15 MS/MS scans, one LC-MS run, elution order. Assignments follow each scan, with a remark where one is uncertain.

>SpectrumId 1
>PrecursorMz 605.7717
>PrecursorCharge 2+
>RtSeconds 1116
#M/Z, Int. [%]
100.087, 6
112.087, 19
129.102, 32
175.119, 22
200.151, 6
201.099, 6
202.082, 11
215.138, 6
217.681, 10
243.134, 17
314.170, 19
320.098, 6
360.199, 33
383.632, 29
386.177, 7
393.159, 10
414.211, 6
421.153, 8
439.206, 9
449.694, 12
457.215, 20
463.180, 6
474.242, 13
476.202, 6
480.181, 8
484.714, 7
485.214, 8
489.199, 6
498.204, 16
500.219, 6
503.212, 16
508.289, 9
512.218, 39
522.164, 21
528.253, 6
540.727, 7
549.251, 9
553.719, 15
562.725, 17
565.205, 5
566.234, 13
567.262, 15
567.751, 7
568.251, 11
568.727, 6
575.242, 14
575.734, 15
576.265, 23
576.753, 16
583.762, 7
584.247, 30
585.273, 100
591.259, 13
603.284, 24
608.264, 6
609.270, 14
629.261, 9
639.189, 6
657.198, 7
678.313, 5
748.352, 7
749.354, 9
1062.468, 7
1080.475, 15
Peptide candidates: unknown
Precursor neutral mass: 1209.529 Da

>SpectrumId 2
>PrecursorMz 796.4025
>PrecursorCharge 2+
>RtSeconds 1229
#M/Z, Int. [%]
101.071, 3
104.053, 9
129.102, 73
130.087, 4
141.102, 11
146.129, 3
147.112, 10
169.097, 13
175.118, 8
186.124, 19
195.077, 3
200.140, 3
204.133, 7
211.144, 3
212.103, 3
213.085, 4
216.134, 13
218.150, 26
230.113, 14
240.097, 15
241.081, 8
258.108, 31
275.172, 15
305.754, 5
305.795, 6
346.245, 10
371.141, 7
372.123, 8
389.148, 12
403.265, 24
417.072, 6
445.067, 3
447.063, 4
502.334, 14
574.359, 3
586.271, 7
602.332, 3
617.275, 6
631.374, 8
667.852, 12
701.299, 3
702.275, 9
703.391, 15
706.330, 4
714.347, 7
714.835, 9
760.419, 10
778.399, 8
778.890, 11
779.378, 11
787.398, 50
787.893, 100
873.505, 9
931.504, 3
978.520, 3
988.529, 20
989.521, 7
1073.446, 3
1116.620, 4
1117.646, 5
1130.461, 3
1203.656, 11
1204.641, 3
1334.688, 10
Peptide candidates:
1. QEMSKDLEEVK(+57.02)AK: fair
Precursor neutral mass: 1590.790 Da
Ions assigned: precursor-NH3++ (787.893) | y1-H2O (129.102) | precursor-H2O++ (787.398) | b2 (258.108) | y2 (218.150) | y3 (403.265) | y8 (988.529) | b2-H2O (240.097) | a2 (230.113) | y4 (502.334) | internal SK (216.134) | y11++ (667.852) | b3 (389.148) | y10 (1203.656) | y6 (760.419) | y1 (147.112) | y11 (1334.688) | b12-NH3++ (714.835) | b6-NH3 (702.275) | M immonium (104.053) | y7 (873.505) | b3-NH3 (372.123) | y5 (631.374) | b2-NH3 (241.081) | b12-H2O++ (714.347) | b3-H2O (371.141) | y1-NH3 (130.087) | y9 (1116.620) | a1 (101.071) | b9-NH3 (1073.446) | y10++ (602.332) | y2-H2O (200.140)

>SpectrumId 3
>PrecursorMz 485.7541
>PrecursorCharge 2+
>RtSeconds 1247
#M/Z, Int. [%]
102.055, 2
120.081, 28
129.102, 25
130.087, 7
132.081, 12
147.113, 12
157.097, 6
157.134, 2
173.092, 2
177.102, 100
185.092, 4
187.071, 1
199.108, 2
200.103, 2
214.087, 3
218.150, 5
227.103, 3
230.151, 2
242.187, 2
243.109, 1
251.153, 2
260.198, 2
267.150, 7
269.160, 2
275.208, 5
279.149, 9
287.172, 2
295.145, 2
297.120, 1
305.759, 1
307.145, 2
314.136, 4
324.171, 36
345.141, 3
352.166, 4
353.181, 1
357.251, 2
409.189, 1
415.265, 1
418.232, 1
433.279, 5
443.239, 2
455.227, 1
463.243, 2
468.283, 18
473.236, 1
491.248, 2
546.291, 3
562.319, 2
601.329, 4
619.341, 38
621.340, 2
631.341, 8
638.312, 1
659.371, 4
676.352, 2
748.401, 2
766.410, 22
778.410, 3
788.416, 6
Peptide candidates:
1. (+57.02)-FFGEGTKK: good
Formula: C45H67N11O13; Mass error: +1.7 ppm; Cleavages seen: 6 of 7; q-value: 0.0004; Precursor neutral mass: 969.494 Da
Ions assigned: a1 (177.102) | y6 (619.341) | a2 (324.171) | F immonium (120.081) | y1-H2O (129.102) | y7 (766.410) | y1 (147.113) | y1-NH3 (130.087) | y4 (433.279) | y2 (275.208) | b2 (352.166) | y6-H2O (601.329) | internal GEGT (345.141) | internal TK (230.151) | internal GTK-H2O (269.160) | internal GTK (287.172) | y7-H2O (748.401) | y5 (562.319) | E immonium (102.055) | b3 (409.189) | internal GE (187.071) | y4-H2O (415.265)

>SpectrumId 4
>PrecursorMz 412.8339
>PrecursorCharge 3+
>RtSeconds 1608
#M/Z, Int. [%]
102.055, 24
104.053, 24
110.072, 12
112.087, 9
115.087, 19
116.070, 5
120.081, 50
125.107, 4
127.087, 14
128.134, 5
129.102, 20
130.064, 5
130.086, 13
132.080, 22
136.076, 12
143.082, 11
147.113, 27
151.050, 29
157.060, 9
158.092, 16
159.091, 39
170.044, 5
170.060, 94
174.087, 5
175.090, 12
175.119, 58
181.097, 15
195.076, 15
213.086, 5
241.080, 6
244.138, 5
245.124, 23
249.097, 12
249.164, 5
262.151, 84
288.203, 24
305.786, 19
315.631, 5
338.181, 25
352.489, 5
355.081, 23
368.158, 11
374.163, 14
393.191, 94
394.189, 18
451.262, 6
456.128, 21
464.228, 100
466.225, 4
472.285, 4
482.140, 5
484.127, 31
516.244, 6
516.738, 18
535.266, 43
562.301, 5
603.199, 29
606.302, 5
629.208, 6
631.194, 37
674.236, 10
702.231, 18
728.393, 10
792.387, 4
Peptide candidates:
1. NSEEFAAAMSR plus an aluminium ion in place of three protons (+23.958 Da), site not determined: good
Precursor neutral mass: 1235.480 Da
Ions assigned: y4 (464.228) | y3 (393.191) | y2 (262.151) | y1 (175.119) | F immonium (120.081) | y5 (535.266) | b5 (631.194) | b4 (484.127) | a5 (603.199) | E immonium (102.055) | M immonium (104.053) | y2-NH3 (245.124) | b3 (355.081) | a4 (456.128) | internal AA-CO (115.087) | b6 (702.231) | y1-NH3 (158.092) | internal AA (143.082) | a6 (674.236) | R-NH3 immonium (112.087) | a2 (174.087) | y6 (606.302) | y2-H2O (244.138)

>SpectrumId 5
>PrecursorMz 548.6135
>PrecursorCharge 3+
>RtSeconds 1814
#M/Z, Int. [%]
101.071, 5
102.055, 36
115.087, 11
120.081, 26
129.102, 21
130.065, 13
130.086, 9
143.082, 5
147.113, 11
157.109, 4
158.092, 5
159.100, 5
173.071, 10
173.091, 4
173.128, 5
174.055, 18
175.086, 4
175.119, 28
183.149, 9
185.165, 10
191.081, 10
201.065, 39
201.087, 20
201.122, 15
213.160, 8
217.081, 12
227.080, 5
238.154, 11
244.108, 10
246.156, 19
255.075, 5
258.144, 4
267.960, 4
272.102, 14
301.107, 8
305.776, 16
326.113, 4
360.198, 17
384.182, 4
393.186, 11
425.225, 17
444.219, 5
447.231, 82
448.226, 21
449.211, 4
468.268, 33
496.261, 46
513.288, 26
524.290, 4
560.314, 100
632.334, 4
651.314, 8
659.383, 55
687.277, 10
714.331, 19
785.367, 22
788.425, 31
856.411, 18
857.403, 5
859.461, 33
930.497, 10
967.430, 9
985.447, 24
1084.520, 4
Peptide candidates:
1. RGPGGAW(+31.99)AAEVISNAR: good
Formula: C69H110N24O23; Mass error: +0.7 ppm; Cleavages seen: 11 of 15; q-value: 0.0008; Precursor neutral mass: 1642.819 Da
Ions assigned: y5 (560.314) | y4 (447.231) | y6 (659.383) | b6 (496.261) | E immonium (102.055) | a6 (468.268) | y8 (859.461) | y7 (788.425) | y1 (175.119) | b10 (985.447) | b8 (785.367) | internal AE (201.087) | y2 (246.156) | b7 (714.331) | b9 (856.411) | y3 (360.198) | b5 (425.225) | internal IS (201.122) | internal AA-CO (115.087) | b8++ (393.186) | internal VI-CO (185.165) | y9 (930.497) | b10-H2O (967.430) | internal VI (213.160) | internal AA (143.082) | y1-NH3 (158.092) | internal IS-CO (173.128) | b11 (1084.520) | internal AE-CO (173.091) | b8-H2O++ (384.182) | y1-H2O (157.109)

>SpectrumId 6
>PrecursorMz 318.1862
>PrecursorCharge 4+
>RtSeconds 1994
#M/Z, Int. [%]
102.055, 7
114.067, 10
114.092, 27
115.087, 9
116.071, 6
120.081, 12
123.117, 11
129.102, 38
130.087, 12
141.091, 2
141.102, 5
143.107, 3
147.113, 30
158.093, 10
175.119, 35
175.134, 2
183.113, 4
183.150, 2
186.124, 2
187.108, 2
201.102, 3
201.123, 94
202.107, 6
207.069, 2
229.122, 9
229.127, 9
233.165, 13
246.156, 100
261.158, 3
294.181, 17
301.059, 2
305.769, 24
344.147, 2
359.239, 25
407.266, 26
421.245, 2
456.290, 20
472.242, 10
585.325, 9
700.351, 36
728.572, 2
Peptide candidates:
1. DLKVEDIPLAR as its M+1 isotope: firm
Formula: C56H97N15O18; Cleavages seen: 5 of 10; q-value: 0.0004; Precursor neutral mass: 1268.716 Da (M+1 peak)
Ions assigned: y2 (246.156) | a2 (201.123) | b6 (700.351) | y1 (175.119) | y3 (359.239) | internal KVED (472.242) | y1-NH3 (158.093) | b5 (585.325) | y2-NH3 (229.127) | E immonium (102.055) | internal VED (344.147)

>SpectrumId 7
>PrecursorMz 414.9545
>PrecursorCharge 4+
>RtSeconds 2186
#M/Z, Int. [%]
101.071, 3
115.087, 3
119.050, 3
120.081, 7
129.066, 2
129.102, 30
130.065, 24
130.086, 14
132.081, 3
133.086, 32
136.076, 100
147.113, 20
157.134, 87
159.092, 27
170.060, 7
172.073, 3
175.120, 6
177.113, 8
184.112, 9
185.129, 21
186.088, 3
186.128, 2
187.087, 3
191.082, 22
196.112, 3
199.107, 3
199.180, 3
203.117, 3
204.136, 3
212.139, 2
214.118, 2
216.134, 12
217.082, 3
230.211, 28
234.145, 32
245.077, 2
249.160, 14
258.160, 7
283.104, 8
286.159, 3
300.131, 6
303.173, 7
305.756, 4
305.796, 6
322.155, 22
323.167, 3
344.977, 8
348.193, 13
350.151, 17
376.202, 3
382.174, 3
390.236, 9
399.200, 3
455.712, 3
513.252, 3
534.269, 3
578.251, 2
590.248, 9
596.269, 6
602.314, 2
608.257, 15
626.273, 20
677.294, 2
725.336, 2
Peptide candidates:
1. ALYWVNGQVPDGVSK + an aluminium ion in place of three protons (+23.958 Da) (site open): good
Precursor neutral mass: 1655.789 Da
Ions assigned: Y immonium (136.076) | a2 (157.134) | y2 (234.145) | y1-H2O (129.102) | W immonium (159.092) | internal YW-CO (322.155) | b2 (185.129) | y1 (147.113) | y6 (626.273) | internal YW (350.151) | y6-H2O (608.257) | y1-NH3 (130.086) | b3 (348.193) | y2-H2O (216.134) | y4 (390.236) | internal NGQ (300.131) | b4 (534.269) | internal GQ (186.088) | Q immonium (101.071) | y9++ (455.712) | internal NG (172.073) | internal VNGQ (399.200) | internal VN (214.118) | y7 (725.336)

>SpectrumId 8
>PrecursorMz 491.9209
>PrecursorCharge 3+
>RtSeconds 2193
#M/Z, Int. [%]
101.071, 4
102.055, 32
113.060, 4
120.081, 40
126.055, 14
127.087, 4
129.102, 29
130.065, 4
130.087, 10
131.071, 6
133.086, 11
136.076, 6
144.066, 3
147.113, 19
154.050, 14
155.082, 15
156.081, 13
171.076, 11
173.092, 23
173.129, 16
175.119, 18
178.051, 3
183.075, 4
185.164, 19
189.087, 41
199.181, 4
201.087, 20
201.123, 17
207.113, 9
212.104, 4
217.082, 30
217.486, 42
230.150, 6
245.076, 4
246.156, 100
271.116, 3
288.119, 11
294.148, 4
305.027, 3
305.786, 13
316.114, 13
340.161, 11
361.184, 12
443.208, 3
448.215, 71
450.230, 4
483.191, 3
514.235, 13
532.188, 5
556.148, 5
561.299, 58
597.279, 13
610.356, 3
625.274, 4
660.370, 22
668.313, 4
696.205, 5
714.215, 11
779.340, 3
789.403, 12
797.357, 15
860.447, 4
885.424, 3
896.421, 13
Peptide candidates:
1. GPGGAWAAEVITDAR as its M+3 isotope: firm
Formula: C64H99N19O21; Cleavages seen: 10 of 14; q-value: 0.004; Precursor neutral mass: 1472.741 Da (M+3 peak)
Ions assigned: y2 (246.156) | E immonium (102.055) | y1 (175.119) | b9 (797.357) | b2 (155.082) | b10 (896.421) | b7 (597.279) | y3 (361.184) | internal TDA (288.119) | b5 (340.161) | a2 (127.087) | b8 (668.313) | b3 (212.104) | b9-H2O (779.340)

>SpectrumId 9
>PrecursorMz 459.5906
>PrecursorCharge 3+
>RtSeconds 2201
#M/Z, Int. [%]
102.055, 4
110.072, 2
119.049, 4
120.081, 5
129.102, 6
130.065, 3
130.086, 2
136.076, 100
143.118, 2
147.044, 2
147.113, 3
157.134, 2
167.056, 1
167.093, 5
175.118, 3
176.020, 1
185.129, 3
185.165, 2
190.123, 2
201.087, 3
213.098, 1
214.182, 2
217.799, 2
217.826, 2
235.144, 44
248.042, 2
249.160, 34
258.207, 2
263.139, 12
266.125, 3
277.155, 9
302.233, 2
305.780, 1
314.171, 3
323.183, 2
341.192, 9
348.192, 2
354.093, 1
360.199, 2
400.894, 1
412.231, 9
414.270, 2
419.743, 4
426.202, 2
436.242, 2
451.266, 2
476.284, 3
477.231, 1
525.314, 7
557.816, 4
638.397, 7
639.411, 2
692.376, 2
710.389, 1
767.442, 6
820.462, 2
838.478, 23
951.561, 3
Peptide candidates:
1. YVYIAELLAH(+57.02)K: good
Formula: C66H101N15O17; Mass error: -0.0 ppm; Cleavages seen: 9 of 10; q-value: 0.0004; Precursor neutral mass: 1375.750 Da
Ions assigned: Y immonium (136.076) | a2 (235.144) | internal YI-CO (249.160) | y7 (838.478) | b2 (263.139) | y2 (341.192) | internal YI (277.155) | y3 (412.231) | y4 (525.314) | y5 (638.397) | y6 (767.442) | y1-H2O (129.102) | y7++ (419.743) | y9++ (557.816) | E immonium (102.055) | y8 (951.561) | y8++ (476.284) | internal AH(+57.02) (266.125) | internal IAE (314.171) | y1 (147.113) | internal IA (185.129) | internal AE (201.087) | y2-H2O (323.183) | b3 (426.202) | internal IA-CO (157.134) | y1-NH3 (130.086) | H immonium (110.072) | y7-H2O (820.462) | internal YIA (348.192) | internal YIAE (477.231)

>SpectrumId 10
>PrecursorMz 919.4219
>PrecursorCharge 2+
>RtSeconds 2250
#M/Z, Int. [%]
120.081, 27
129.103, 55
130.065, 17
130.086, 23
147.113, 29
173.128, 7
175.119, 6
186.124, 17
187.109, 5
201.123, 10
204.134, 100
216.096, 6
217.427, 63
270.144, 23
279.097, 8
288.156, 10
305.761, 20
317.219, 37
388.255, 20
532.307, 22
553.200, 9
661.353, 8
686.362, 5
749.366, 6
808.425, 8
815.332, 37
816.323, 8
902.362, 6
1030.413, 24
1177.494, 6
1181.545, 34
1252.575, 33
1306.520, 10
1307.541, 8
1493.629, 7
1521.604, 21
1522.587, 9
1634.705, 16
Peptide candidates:
1. DSGRDYVSQFEGSALGK + a sodium ion in place of a proton (+21.982 Da) (site open): good
Precursor neutral mass: 1836.829 Da
Ions assigned: y2 (204.134) | y1-H2O (129.103) | y3 (317.219) | b7 (815.332) | y1 (147.113) | F immonium (120.081) | b9 (1030.413) | y1-NH3 (130.086) | y6 (532.307) | b14 (1521.604) | y4 (388.255) | y2-H2O (186.124) | b15 (1634.705) | b11 (1306.520) | b5 (553.200) | y8 (808.425) | internal DY (279.097) | y7 (661.353) | a14 (1493.629) | b10 (1177.494) | b8 (902.362) | internal SQ (216.096) | y2-NH3 (187.109)

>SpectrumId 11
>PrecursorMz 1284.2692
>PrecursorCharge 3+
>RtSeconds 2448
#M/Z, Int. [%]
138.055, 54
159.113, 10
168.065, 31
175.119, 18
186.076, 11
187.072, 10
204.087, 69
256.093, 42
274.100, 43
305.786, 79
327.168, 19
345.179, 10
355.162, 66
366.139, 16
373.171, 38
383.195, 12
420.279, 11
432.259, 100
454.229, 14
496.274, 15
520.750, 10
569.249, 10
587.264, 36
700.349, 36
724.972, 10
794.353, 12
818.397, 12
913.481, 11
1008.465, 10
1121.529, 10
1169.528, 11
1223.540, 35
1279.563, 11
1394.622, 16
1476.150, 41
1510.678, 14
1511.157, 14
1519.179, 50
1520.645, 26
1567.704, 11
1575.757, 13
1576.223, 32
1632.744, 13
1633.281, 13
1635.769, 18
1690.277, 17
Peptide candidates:
1. ADSVVDLLSYN(+0.98)VQGSGETTYDHKNTFTLSC(+57.02)DGSLR: tentative
2. ADSVVDLLSYNVQ(+0.98)GSGETTYDHKNTFTLSC(+57.02)DGSLR: speculative
3. ADSVVDLLSYNVQGSGETTYDHKNTFTLSC(+57.02)DGSLR as its M+1 isotope: speculative
Precursor neutral mass: 3849.786 Da
Ions assigned, assuming the first: y4 (432.259) | b4-H2O (355.162) | b3 (274.100) | b3-H2O (256.093) | y26++ (1476.150) | b4 (373.171) | b6 (587.264) | b7 (700.349) | y22++ (1223.540) | y28++ (1576.223) | y14 (1635.769) | y1 (175.119) | y30++ (1690.277) | y25++ (1394.622) | y27-H2O++ (1510.678) | b5-H2O (454.229) | y27-NH3++ (1511.157) | y29++ (1632.744) | y14++ (818.397) | y7 (794.353) | y28-NH3++ (1567.704) | y9 (1008.465) | b2 (187.072) | b6-H2O (569.249)

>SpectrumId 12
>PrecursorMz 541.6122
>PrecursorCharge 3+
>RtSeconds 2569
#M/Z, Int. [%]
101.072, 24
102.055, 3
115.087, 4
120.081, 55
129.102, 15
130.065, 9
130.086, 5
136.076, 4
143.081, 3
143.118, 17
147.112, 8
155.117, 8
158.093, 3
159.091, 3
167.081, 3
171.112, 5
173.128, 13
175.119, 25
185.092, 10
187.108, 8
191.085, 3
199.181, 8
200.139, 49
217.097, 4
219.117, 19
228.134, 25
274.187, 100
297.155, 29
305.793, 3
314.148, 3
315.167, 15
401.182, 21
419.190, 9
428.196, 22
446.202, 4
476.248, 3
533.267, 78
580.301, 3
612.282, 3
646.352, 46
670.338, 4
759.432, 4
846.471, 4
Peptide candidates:
1. (+57.02)-AVSMPSFSILGSDVR: fair
Precursor neutral mass: 1621.815 Da
Ions assigned: y2 (274.187) | y5 (533.267) | F immonium (120.081) | a2 (200.139) | y6 (646.352) | b3-H2O (297.155) | y1 (175.119) | b2 (228.134) | a1 (101.072) | b4-H2O (428.196) | internal LG-CO (143.118) | b3 (315.167) | internal PS (185.092) | internal PSFS (419.190) | internal VS (187.108) | internal LG (171.112) | y7 (759.432) | b4 (446.202) | y8 (846.471) | y1-NH3 (158.093) | internal PS-H2O (167.081) | y4 (476.248) | b6-H2O (612.282)

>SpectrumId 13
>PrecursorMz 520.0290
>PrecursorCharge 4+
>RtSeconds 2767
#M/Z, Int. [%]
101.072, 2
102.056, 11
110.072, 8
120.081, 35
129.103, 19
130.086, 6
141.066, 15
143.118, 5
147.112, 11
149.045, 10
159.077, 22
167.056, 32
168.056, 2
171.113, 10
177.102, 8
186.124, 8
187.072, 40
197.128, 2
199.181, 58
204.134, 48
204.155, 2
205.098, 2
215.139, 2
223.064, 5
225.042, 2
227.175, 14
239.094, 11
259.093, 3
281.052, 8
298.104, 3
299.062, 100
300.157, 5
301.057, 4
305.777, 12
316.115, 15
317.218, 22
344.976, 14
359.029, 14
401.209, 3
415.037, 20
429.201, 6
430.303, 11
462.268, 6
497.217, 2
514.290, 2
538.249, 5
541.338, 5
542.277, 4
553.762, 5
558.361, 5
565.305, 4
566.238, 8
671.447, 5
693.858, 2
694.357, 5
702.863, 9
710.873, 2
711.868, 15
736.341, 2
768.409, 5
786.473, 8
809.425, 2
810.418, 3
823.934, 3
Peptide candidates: no peptide assigned
Precursor neutral mass: 2076.087 Da

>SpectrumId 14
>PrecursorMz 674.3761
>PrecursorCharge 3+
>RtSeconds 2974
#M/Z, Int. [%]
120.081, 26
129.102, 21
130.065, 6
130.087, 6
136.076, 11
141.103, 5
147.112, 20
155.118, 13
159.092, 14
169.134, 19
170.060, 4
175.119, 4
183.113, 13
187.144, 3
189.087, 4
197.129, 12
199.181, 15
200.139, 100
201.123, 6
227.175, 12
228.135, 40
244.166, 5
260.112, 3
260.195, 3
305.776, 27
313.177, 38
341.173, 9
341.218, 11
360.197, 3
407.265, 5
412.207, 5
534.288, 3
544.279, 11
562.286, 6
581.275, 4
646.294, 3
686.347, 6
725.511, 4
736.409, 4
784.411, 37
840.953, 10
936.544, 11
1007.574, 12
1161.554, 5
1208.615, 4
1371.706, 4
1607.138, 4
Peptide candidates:
1. NIILPVYDKSLWD(+57.02)FLK: speculative
2. NIILPVYDK(+57.02)SLWDFLK: speculative
3. NIILPVYD(+57.02)KSLWDFLK: speculative
Same sequence; the site is what is uncertain.
Precursor neutral mass: 2020.106 Da
Ions assigned, assuming the first: a2 (200.139) | b2 (228.135) | y12++ (784.411) | F immonium (120.081) | y1-H2O (129.102) | y1 (147.112) | internal PV-CO (169.134) | internal II-CO (199.181) | W immonium (159.092) | internal SL-H2O (183.113) | internal PV (197.129) | internal II (227.175) | Y immonium (136.076) | b3 (341.218) | y13++ (840.953) | y1-NH3 (130.087) | internal SL (201.123) | y10++ (686.347) | y4-NH3 (562.286) | y3 (407.265) | y9 (1208.615) | y10 (1371.706) | y2 (260.195)

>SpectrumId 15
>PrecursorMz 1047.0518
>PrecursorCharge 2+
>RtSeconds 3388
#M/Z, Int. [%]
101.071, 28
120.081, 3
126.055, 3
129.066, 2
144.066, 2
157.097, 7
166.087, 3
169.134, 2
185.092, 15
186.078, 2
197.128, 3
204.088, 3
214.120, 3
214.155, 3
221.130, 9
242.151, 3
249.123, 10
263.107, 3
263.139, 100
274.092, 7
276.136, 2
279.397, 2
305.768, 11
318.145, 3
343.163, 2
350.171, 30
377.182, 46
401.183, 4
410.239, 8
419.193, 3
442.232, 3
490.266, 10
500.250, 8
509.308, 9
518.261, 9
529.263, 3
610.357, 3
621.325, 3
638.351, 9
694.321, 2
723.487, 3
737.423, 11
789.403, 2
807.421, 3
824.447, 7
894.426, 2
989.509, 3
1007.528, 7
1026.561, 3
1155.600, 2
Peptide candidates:
1. TFQIPGYTVPVVNVEVSPF: good
Formula: C100H149N21O28; Mass error: +0.5 ppm; Cleavages seen: 7 of 18; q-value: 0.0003; Precursor neutral mass: 2092.089 Da
Ions assigned: y2 (263.139) | b3 (377.182) | y3 (350.171) | Q immonium (101.071) | internal SP (185.092) | b2 (249.123) | b4 (490.266) | internal PVVNV (509.308) | internal PGYTV (518.261) | internal PVVNVE (638.351) | a2 (221.130) | internal PVVN (410.239) | b9 (1007.528) | internal SP-CO (157.097) | internal QI (242.151) | internal VN (214.120) | y1 (166.087) | internal PGY (318.145) | b9-H2O (989.509) | internal VNVE (442.232) | F immonium (120.081) | internal QI-CO (214.155) | internal PGYT (419.193) | internal VP (197.128) | internal VP-CO (169.134) | internal FQ (276.136) | internal NVE (343.163)

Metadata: The sample is from Homo sapiens. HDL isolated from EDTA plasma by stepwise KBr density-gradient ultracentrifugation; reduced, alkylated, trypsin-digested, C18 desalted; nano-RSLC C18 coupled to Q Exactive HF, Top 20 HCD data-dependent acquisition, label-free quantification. Experimental condition: material: HDL from plasma; clinical group: hemodialysis, non-diabetic. The peptides come from proteins digested with trypsin.